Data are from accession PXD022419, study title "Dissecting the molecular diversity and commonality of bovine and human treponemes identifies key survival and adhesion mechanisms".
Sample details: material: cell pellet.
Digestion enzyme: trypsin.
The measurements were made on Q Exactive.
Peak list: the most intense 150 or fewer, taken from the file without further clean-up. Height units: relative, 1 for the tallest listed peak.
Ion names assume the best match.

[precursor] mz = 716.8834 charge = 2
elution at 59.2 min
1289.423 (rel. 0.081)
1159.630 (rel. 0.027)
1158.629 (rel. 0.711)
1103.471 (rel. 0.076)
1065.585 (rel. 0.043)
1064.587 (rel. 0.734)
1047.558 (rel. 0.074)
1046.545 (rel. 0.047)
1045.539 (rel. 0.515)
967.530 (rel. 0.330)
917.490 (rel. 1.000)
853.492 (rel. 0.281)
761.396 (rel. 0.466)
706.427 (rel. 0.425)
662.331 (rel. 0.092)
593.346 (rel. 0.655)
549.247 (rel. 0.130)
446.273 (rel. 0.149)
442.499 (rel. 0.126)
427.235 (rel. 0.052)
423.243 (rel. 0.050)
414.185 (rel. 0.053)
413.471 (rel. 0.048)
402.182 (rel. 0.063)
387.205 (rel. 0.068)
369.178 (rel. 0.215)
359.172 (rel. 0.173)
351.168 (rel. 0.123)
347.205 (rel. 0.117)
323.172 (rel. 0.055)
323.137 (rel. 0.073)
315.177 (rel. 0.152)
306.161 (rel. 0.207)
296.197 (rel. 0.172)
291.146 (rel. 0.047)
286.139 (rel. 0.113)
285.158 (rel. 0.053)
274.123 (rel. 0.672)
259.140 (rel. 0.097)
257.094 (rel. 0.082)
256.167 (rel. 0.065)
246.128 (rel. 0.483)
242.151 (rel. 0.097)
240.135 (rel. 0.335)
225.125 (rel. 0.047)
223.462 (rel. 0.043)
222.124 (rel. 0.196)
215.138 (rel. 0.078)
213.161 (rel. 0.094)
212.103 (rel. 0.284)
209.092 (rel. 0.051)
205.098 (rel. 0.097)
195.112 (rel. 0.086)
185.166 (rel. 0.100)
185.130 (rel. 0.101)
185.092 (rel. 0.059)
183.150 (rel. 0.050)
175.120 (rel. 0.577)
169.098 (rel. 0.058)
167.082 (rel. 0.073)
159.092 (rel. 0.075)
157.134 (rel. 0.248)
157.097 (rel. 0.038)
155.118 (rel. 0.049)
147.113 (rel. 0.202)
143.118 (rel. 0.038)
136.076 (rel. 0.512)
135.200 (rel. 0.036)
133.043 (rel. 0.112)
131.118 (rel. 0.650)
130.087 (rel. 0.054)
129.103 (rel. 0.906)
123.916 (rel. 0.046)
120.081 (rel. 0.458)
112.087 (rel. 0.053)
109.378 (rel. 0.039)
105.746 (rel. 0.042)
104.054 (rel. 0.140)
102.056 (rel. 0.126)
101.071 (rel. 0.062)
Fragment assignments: y1 +R at 175.120; y3 +AT at 347.205; y4 +V at 446.273; y5 +F at 593.346; y6 +L at 706.427; y7 +F at 853.492; y8 +N at 967.530; y9 +P at 1064.587; b2 +[-17.0265]-QK at 240.135; b3 +E at 369.178; y2-NH3 at 259.140; y9-NH3 at 1047.558; b2-H2O at 222.124; b3-H2O at 351.168; int(PNF) at 359.172; imm(Q) at 101.071; imm(E) at 102.056; imm(R-NH3) at 112.087; imm(F) at 120.081; y9 iso1 at 1065.585
Candidates: {"[-17.0265]-QKEPNFLFVATR": "99%"}
Modified residues: cyclisation to pyroglutamate on the N-terminus
Formula: C67H101N17O18
Calculated mass: 1431.7510 Da
Error: +0.8 ppm
Explained intensity: 34%
From protein: Cyclic nucleotide-binding domain protein (FUT82_04460, A0A0B7GSZ0)
Order not fixed by the main ion series: Q1-K2, A10-T11
Probably mixed in: LC[+57.0215]LQGVVLNEMR, charge 2, m/z 716.38; its peaks: b2 at 274.123; y2 at 306.161; b3 at 387.205; y4 at 549.247; y5 at 662.331; y6 at 761.396; y8 at 917.490; y10 at 1158.629